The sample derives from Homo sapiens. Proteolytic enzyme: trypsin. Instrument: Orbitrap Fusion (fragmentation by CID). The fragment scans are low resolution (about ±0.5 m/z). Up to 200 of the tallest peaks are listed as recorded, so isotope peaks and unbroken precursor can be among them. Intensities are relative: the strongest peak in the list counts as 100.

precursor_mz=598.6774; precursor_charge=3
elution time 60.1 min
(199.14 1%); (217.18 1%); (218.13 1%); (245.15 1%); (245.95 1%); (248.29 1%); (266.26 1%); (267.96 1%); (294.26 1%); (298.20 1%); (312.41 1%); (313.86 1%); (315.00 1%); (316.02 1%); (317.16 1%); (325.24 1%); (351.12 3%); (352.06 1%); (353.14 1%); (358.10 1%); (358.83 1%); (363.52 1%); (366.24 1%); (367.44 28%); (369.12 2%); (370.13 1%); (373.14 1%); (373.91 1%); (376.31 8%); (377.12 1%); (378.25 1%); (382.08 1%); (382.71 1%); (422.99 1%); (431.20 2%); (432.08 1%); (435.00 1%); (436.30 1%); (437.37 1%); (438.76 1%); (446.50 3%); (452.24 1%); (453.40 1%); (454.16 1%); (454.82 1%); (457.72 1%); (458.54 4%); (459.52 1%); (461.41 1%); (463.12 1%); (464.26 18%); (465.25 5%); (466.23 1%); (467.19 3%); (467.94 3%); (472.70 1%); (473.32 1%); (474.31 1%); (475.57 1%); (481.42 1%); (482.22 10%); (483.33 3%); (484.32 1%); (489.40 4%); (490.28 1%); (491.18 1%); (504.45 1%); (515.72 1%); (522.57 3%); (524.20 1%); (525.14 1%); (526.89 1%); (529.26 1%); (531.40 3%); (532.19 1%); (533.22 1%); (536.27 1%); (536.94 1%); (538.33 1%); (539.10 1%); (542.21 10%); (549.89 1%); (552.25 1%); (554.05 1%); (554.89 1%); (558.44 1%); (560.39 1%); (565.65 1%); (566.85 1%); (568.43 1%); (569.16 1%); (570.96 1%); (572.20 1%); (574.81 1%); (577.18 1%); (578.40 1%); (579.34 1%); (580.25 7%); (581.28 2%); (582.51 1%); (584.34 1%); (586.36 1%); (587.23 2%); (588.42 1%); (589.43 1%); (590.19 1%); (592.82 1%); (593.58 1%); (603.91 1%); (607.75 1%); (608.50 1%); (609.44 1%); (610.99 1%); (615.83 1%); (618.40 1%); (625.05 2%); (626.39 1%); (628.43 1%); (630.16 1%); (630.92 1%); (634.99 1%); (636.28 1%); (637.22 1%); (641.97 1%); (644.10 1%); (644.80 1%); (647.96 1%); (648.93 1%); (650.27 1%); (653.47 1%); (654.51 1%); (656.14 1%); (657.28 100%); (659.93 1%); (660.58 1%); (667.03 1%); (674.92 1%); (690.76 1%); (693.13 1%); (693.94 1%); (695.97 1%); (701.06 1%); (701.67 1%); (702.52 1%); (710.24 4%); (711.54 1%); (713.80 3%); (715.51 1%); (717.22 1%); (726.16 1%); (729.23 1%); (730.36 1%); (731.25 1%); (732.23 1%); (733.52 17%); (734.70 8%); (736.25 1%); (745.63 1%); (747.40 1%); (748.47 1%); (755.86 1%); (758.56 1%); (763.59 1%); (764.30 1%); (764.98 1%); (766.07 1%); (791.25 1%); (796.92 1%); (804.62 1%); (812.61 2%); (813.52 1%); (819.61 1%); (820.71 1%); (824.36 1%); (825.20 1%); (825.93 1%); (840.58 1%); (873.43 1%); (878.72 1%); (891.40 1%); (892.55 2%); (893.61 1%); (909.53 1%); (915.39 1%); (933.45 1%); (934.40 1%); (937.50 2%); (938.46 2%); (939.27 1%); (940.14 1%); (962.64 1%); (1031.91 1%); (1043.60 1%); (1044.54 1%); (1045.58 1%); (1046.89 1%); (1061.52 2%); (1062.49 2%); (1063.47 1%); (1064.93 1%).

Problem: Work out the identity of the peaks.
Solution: 376.31: y1 +K[TMT6plex], 489.40: y2 +L, 733.52: y4 +PF, 367.44: y4²⁺, 657.28: y9²⁺, 713.80: y10²⁺ +L, 482.22: b5, 467.19: b9²⁺, 1061.52: b10 +Q, 531.40: b10²⁺, 351.12: b4-H2O, 464.26: b5-H2O, 377.12: y1+i, 465.25: b5-H2O+i, 483.33: b5+i, 490.28: y2+i, 734.70: y4+i

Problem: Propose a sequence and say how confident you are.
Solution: [Acetyl]-GAPTLPPAWQPFLK[TMT6plex], 99%

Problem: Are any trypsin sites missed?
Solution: Missed sites: 0.

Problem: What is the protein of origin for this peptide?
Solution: Baculoviral IAP repeat-containing protein 5 (BIRC5, O15392), residues 2 to 15.

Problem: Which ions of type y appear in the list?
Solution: y1, y2, y4, y9 and y10.